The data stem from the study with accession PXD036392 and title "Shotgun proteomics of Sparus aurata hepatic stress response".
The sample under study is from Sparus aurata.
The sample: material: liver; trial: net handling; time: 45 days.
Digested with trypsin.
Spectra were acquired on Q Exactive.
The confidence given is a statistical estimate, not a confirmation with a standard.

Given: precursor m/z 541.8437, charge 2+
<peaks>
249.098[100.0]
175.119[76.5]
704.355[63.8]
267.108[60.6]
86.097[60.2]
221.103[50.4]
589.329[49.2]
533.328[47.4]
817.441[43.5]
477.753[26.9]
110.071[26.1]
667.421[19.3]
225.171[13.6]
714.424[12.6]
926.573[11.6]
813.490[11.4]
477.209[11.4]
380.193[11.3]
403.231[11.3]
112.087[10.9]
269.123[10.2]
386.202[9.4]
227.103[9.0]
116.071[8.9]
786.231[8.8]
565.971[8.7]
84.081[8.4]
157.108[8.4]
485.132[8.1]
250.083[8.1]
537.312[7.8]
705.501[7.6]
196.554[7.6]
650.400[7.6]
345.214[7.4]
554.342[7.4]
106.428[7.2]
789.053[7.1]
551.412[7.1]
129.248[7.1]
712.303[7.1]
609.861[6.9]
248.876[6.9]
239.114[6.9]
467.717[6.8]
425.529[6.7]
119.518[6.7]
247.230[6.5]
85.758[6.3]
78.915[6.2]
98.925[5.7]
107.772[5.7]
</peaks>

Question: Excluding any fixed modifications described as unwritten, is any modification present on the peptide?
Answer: None.

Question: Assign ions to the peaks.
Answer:
- y1, 175.12
- y6, 714.42
- y7, 813.49
- y8, 926.57
- b5, 554.34
- b6, 667.42
- y1-H2O, 157.11
- b5-NH3, 537.31
- b6-NH3, 650.40
- precursor-NH3(2+), 533.33
- imm L/I, 86.10
- imm R-NH3, 112.09

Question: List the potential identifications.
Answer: RLVGQIIQR (prob. 99%)

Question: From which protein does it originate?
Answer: Nucleoside diphosphate kinase (NME4, A0A671W9T0), residues 59 to 67.

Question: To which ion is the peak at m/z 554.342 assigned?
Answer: m/z 554.342: b5, the first 5 residues (RLVGQ), charge 1+.